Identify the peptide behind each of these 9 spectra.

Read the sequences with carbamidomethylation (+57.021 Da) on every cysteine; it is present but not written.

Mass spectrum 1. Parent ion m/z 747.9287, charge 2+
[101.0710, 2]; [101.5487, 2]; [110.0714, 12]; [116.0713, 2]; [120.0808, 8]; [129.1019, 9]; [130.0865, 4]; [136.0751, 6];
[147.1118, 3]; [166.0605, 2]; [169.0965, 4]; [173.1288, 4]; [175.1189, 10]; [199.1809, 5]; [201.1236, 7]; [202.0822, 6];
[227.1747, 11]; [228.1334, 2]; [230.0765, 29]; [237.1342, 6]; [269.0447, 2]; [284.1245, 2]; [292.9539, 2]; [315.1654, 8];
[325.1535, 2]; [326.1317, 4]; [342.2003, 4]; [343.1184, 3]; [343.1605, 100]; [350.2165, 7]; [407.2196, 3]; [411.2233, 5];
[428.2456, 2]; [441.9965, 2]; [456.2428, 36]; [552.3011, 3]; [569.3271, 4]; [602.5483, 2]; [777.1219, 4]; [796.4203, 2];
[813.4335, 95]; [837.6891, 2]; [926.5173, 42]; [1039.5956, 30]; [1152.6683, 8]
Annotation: y1 (175.1189) | y7 (813.4335) | y7^2 (407.2196) | y8 (926.5173) | y9 (1039.5956) | b2 (230.0765) | b3 (343.1605) | b4 (456.2428) | b5 (569.3271) | b3-H2O (325.1535) | b3-NH3 (326.1317) | b5-NH3 (552.3011) | a2 (202.0822) | a3 (315.1654) | a4 (428.2456) | internal PA (169.0965) | internal LL-CO (199.1809) | internal LL (227.1747) | internal DLL (342.2003) | immonium H (110.0714) | immonium Y (136.0751)
Best hit: NDLLILPAGIYHR
Reliability: near certain, 99%
Monoisotopic mass: 1493.8354 Da
Precursor mass error: +4.9 ppm

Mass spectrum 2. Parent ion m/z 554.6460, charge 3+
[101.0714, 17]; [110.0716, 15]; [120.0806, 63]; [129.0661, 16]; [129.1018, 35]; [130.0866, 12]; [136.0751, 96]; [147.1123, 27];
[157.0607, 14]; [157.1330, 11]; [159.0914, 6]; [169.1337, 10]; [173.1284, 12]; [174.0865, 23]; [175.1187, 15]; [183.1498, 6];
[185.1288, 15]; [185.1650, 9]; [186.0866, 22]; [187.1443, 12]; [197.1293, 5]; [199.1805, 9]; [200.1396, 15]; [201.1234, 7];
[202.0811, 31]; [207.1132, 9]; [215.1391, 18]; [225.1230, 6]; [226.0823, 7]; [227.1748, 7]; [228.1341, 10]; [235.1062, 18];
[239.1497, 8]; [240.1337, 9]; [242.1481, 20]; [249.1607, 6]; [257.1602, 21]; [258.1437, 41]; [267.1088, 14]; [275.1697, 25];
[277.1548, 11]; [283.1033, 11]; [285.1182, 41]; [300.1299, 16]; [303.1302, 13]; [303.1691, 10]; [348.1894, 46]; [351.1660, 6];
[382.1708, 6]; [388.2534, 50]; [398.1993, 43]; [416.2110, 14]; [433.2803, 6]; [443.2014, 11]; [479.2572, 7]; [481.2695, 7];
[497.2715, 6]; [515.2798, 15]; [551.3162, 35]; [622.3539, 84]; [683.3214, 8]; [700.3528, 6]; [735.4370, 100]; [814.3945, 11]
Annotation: y1 (147.1123) | y2 (275.1697) | y3 (388.2534) | y4 (551.3162) | y5 (622.3539) | y6 (735.4370) | b2 (202.0811) | b3 (303.1302) | b4 (416.2110) | b5 (515.2798) | b7 (700.3528) | b8 (814.3945) | y1-H2O (129.1018) | y1-NH3 (130.0866) | y2-H2O (257.1602) | y2-NH3 (258.1437) | y5-NH3^2 (303.1691) | b3-H2O (285.1182) | b4-H2O (398.1993) | b5-H2O (497.2715) | a2 (174.0865) | internal IA-CO (157.1330) | internal IA (185.1288) | internal GQ (186.0866) | internal TL-CO (187.1443) | internal TL-H2O (197.1293) | internal II-CO (199.1805) | internal NI-CO (200.1396) | internal AY-CO (207.1132) | internal TL (215.1391) | internal II (227.1748) | internal NI (228.1341) | internal AY (235.1062) | internal LQ (242.1481) | internal YL-CO (249.1607) | internal YL (277.1548) | internal GQN (300.1299) | internal IAY (348.1894) | immonium Q (101.0714) | immonium Y (136.0751)
Best hit: NSTLVGQNIIAYLQK
Reliability: near certain, 99%
Monoisotopic mass: 1660.9148 Da
Precursor mass error: +0.8 ppm

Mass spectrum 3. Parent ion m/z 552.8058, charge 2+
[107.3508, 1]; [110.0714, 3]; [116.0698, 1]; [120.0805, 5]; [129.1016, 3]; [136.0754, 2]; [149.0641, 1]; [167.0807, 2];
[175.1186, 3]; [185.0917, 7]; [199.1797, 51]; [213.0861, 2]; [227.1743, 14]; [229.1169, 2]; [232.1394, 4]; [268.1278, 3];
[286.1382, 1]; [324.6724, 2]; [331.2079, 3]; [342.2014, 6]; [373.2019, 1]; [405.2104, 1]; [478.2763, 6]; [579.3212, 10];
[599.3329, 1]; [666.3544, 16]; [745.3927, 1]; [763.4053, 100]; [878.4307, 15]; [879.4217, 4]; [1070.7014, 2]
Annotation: y1 (175.1186) | y2 (232.1394) | y3 (331.2079) | y4 (478.2763) | y5 (579.3212) | y6 (666.3544) | y7 (763.4053) | y8 (878.4307) | b2 (227.1743) | b3 (342.2014) | y6-H2O^2 (324.6724) | y7-H2O (745.3927) | y7-H2O^2 (373.2019) | a2 (199.1797) | internal PS-H2O (167.0807) | internal PS (185.0917) | internal DP (213.0861) | internal LD (229.1169) | internal PST-H2O (268.1278) | internal PST (286.1382) | internal TFVG (405.2104) | immonium F (120.0805)
Best hit: LLDPSTFVGR
Reliability: near certain, 99%
Monoisotopic mass: 1103.5975 Da
Precursor mass error: -0.4 ppm

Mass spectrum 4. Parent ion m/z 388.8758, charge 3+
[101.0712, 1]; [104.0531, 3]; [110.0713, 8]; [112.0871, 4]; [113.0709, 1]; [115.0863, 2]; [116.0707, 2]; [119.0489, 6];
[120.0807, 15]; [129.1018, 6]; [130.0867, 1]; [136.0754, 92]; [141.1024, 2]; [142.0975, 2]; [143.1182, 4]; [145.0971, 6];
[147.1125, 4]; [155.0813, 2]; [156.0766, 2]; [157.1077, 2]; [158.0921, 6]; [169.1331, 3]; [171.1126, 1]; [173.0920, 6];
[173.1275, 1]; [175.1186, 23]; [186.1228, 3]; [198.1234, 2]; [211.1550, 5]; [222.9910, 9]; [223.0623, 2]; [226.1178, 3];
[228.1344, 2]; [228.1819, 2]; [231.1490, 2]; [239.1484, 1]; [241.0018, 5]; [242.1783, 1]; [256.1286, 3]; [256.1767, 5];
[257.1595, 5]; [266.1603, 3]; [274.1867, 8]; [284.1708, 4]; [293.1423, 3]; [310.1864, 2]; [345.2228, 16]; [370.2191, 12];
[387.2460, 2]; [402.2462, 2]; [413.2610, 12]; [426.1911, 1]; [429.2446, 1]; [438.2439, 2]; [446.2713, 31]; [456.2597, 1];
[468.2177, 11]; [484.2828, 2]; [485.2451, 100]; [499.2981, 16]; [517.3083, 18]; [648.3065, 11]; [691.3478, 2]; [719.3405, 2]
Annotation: y1 (175.1186) | y2 (274.1867) | y3 (345.2228) | y4 (446.2713) | y5 (517.3083) | b2 (256.1767) | b3 (370.2191) | b4 (485.2451) | b5 (648.3065) | b6 (719.3405) | y1-H2O (157.1077) | y1-NH3 (158.0921) | y2-NH3 (257.1595) | y4-NH3 (429.2446) | y5-H2O (499.2981) | b2-NH3 (239.1484) | b2-NH3^2 (120.0807) | b4-NH3 (468.2177) | a2 (228.1819) | a6 (691.3478) | internal AV-CO (143.1182) | internal AT-CO (145.0971) | internal AT-H2O (155.0813) | internal AV (171.1126) | internal AT (173.0920) | immonium R-NH3 (112.0871) | immonium Y (136.0754)
Best hit: RVNDYATAVR
Reliability: near certain, 99%
Monoisotopic mass: 1163.6047 Da
Precursor mass error: +0.7 ppm

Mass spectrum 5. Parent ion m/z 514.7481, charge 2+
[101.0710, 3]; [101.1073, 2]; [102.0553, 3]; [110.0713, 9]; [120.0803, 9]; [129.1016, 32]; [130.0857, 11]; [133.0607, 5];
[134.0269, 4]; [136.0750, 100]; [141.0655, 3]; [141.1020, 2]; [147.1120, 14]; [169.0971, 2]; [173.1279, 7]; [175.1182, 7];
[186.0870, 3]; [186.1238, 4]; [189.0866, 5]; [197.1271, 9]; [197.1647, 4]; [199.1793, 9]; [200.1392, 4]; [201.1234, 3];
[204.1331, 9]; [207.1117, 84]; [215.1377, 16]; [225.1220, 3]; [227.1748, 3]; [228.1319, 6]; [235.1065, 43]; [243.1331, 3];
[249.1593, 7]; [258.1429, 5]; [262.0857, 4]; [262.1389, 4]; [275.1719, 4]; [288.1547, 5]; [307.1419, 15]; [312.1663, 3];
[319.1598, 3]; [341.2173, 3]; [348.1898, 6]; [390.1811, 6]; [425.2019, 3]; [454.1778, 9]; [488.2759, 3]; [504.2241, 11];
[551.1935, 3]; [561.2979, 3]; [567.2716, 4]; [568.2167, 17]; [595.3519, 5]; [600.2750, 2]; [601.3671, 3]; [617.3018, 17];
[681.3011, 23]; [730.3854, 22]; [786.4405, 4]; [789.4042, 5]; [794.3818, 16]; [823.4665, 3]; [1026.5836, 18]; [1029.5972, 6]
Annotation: y1 (147.1120) | y2 (307.1419) | y3 (454.1778) | y4 (568.2167) | y5 (681.3011) | y6 (794.3818) | b2 (235.1065) | b3 (348.1898) | y1-H2O (129.1016) | y1-NH3 (130.0857) | y3-CH4SO (390.1811) | y4-CH4SO (504.2241) | y4-NH3 (551.1935) | y5-CH4SO (617.3018) | y6-CH4SO (730.3854) | a2 (207.1117) | internal LL-CO (199.1793) | internal LN-CO (200.1392) | internal LL (227.1748) | internal LN (228.1319) | internal NM(+15.99) (262.0857) | internal LLN (341.2173) | immonium K (101.1073) | immonium Y (136.0750)
Best hit: AYLLNM(+15.99)CK
Reliability: near certain, 99%
Monoisotopic mass: 1027.4831 Da
Precursor mass error: -1.4 ppm

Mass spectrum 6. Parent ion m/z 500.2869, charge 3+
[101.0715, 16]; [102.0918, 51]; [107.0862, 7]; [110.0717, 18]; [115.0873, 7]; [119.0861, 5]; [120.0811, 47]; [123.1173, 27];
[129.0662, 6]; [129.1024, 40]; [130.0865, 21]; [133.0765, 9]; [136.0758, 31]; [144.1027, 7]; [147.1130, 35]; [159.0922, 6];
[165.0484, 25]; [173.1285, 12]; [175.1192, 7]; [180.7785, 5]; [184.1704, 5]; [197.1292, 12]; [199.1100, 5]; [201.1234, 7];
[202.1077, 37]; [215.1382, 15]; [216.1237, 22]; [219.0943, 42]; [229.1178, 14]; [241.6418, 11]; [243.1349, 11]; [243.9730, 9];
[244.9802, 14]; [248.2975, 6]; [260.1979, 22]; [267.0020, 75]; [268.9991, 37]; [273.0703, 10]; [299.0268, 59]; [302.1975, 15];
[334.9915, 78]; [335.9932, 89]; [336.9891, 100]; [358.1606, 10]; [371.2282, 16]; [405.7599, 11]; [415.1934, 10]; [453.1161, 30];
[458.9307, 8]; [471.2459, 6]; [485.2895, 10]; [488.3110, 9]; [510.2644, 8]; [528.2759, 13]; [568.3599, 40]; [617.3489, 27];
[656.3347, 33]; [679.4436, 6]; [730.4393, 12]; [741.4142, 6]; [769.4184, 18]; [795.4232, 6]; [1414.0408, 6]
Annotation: y1 (147.1130) | y2 (260.1979) | y4 (488.3110) | y5 (617.3489) | y6 (730.4393) | b3 (415.1934) | b4 (528.2759) | b5 (656.3347) | b6 (769.4184) | y1-H2O (129.1024) | y1-NH3 (130.0865) | y3-H2O (371.2282) | b4-H2O (510.2644) | immonium Q (101.0715)
Best hit: ERELQLLEVEIK
Reliability: near certain, 99%
Monoisotopic mass: 1497.8403 Da
Precursor mass error: -0.9 ppm

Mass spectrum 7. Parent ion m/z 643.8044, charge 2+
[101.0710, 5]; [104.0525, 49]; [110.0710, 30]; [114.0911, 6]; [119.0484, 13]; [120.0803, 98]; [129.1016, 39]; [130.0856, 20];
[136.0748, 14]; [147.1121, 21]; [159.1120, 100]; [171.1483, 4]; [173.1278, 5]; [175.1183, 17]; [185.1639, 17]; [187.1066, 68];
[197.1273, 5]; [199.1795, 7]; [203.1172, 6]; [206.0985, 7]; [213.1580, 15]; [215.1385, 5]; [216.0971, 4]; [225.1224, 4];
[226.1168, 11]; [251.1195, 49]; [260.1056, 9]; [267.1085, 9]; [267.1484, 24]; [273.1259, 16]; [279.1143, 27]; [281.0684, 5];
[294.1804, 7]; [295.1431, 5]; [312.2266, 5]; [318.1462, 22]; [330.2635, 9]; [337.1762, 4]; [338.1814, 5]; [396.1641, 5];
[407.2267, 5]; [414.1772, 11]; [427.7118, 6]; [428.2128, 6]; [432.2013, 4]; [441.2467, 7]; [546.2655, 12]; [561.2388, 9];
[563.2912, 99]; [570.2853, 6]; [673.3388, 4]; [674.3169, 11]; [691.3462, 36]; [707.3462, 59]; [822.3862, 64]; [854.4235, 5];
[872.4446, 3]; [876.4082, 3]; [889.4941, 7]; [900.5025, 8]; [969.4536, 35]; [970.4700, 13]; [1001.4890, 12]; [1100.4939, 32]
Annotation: y1 (175.1183) | y2 (338.1814) | y4 (563.2912) | y5 (691.3462) | y6 (822.3862) | y7 (969.4536) | y8 (1100.4939) | b2 (187.1066) | b3 (318.1462) | y4-NH3 (546.2655) | y5-NH3 (674.3169) | a2 (159.1120) | internal QP (226.1168) | internal MF-CO (251.1195) | internal MQ (260.1056) | internal MF (279.1143) | immonium Q (101.0710) | immonium M (104.0525) | immonium F (120.0803) | immonium Y (136.0748)
Best hit: SVMFMQPQYR
Reliability: near certain, 99%
Monoisotopic mass: 1285.5947 Da
Precursor mass error: -0.4 ppm

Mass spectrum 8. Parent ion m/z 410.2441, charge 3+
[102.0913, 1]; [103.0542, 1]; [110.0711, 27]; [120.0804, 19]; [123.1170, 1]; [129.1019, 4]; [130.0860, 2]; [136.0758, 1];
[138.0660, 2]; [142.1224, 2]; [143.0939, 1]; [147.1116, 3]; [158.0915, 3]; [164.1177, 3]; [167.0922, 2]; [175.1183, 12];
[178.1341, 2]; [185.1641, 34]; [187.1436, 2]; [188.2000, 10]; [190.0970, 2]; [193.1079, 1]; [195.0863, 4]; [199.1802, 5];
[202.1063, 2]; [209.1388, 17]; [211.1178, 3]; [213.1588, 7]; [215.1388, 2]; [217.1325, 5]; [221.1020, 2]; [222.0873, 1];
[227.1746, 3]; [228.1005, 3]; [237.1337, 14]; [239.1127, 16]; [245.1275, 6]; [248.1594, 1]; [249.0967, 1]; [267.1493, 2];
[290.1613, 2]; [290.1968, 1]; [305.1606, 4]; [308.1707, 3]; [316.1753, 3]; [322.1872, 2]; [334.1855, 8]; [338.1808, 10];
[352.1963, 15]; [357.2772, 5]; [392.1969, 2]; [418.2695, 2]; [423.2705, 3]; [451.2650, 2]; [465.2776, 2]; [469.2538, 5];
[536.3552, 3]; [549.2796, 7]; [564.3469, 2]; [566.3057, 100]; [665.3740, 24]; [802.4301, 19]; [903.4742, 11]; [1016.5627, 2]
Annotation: y1 (175.1183) | y2 (322.1872) | y3 (469.2538) | y4 (566.3057) | y5 (665.3740) | y6 (802.4301) | y7 (903.4742) | y8 (1016.5627) | b2 (213.1588) | b5 (564.3469) | y1-NH3 (158.0915) | y2-NH3 (305.1606) | y4-NH3 (549.2796) | a2 (185.1641) | a5 (536.3552) | internal LT-CO (187.1436) | internal LL-CO (199.1802) | internal HV-CO (209.1388) | internal TH-CO (211.1178) | internal LT (215.1388) | internal PF-CO (217.1325) | internal TH-H2O (221.1020) | internal LL (227.1746) | internal HV (237.1337) | internal TH (239.1127) | internal PF (245.1275) | internal HVP (334.1855) | internal THV (338.1808) | internal LTH (352.1963) | internal PFF (392.1969) | internal LTHV (451.2650) | internal LLTH (465.2776) | immonium H (110.0711) | immonium F (120.0804)
Best hit: VLLTHVPFFR
Reliability: near certain, 99%
Monoisotopic mass: 1227.7128 Da
Precursor mass error: -1.9 ppm

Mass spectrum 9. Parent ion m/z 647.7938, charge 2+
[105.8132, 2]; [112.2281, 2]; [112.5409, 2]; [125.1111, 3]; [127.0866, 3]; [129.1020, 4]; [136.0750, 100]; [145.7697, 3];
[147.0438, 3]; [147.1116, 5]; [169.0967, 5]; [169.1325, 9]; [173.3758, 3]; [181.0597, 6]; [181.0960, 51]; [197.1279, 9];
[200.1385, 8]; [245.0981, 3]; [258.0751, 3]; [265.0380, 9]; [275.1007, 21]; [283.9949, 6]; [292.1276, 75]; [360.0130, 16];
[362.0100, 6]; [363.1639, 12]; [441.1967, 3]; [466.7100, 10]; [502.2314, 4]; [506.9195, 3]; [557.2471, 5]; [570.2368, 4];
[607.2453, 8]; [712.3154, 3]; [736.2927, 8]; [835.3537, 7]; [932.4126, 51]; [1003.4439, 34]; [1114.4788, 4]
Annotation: y1 (147.1116) | y7 (835.3537) | y8 (932.4126) | y8^2 (466.7100) | y9 (1003.4439) | y9^2 (502.2314) | b2 (292.1276) | b3 (363.1639) | y1-H2O (129.1020) | y10-NH3 (1114.4788) | y10-H2O^2 (557.2471) | b2-NH3 (275.1007) | internal AP (169.0967) | immonium Y (136.0750)
Best hit: YQAPLEDESDK
Reliability: very likely, 90%
Monoisotopic mass: 1293.5725 Da
Precursor mass error: +0.4 ppm

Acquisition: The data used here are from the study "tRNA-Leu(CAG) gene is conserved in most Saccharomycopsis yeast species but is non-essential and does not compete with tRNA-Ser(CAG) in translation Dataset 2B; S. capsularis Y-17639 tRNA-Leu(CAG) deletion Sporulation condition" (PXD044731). The sample derives from Saccharomycopsis capsularis. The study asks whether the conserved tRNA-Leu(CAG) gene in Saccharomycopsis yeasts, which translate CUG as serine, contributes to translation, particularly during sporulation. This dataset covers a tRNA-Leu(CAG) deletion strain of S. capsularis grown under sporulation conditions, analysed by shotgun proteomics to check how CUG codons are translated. The sample was digested using trypsin. The instrument was Q Exactive. Processing: isotope clusters collapsed and converted to charge 1; other peaks left as measured.